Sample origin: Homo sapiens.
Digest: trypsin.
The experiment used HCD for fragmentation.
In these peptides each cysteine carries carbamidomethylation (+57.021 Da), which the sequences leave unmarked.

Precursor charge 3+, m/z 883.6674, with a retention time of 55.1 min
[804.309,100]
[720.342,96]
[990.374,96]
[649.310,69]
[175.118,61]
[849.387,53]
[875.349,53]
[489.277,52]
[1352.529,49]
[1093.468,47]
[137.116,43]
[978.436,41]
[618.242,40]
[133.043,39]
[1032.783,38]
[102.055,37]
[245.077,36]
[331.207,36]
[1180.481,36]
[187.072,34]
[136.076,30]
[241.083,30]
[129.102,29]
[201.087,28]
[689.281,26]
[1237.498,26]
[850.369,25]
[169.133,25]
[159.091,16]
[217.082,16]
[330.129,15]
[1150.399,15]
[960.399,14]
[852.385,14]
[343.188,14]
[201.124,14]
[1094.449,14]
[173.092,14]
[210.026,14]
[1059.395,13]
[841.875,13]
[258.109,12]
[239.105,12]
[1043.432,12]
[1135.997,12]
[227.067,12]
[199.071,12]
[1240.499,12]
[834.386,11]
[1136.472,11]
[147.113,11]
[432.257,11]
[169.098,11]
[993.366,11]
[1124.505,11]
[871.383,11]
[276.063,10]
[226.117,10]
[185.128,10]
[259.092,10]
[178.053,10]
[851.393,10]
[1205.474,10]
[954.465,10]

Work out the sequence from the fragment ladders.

The precursor at m/z 883.6674, charge 3+, has a neutral mass of 2647.980 Da.

y-ion ladder, read starting at the C-terminus, from H2O plus a proton (19.018):
y1 175.118: +156.100 = R
y 331.207: +156.089 = a gap consistent with R, or G + V
y 432.257: +101.050 = T
y 489.277: +57.020 = G
y 649.310: +160.033 = C(+57.02)
y 720.342: +71.032 = A
y 849.387: +129.045 = E
y 978.436: +129.049 = E
y 1093.468: +115.032 = D
y 1180.481: +87.013 = S
y 1237.498: +57.017 = G
y 1352.529: +115.031 = D
Gap between the last y ion and the whole peptide (MH+): 1296.46 = residues not identified by this step

Reading from the N-terminal end, the b series starts at a proton (1.007):
b2 343.188: +342.181 = a gap consistent with R + W
b4 618.242: +275.054 = a gap consistent with C(+57.02) + D
b5 689.281: +71.039 = A
b6 804.309: +115.028 = D
b7 875.349: +71.040 = A
b8 990.374: +115.025 = D
b9 1150.399: +160.025 = C(+57.02)

Between the cleavages of b 1150.399 and y 1352.529, by the precursor mass: 147.07 = M(+15.99)

Reading, N- to C-terminus: <gap 342.181><gap 275.054>ADADCM[Oxidation]DGSDEEACGT<gap 156.089>R (unresolved stretches are given as masses).

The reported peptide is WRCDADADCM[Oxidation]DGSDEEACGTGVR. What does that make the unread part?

The gap of 342.181 is WR, calculated 342.180.
The gap of 275.054 is C[Carbamidomethyl]D, calculated 275.058.
The gap of 156.089 is GV, calculated 156.090.
Total: 2647.963 Da calculated, 2647.980 Da from the precursor.

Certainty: 99%
Fragment assignments: 175.118 [y(1)]; 331.207 [y(3)]; 432.257 [y(4)]; 489.277 [y(5)]; 649.310 [y(6)]; 720.342 [y(7)]; 849.387 [y(8)]; 978.436 [y(9)]; 1093.468 [y(10)]; 1180.481 [y(11)]; 1237.498 [y(12)]; 1352.529 [y(13)]; 343.188 [b(2)]; 618.242 [b(4)]; 689.281 [b(5)]; 804.309 [b(6)]; 875.349 [b(7)]; 990.374 [b(8)]; 1150.399 [b(9)]; 173.092 [int EA-28]; 187.072 [int DA]; 201.087 [int EA]; 217.082 [int DE-28]; 227.067 [int DE-18]; 241.083 [int EE-18]; 245.077 [int DE]; 258.109 [int ADA]; 259.092 [int EE]; 276.063 [int CD]; 330.129 [int EEA]; 102.055 [Imm-E]; 133.043 [Imm-C(cam)]; 159.091 [Imm-W]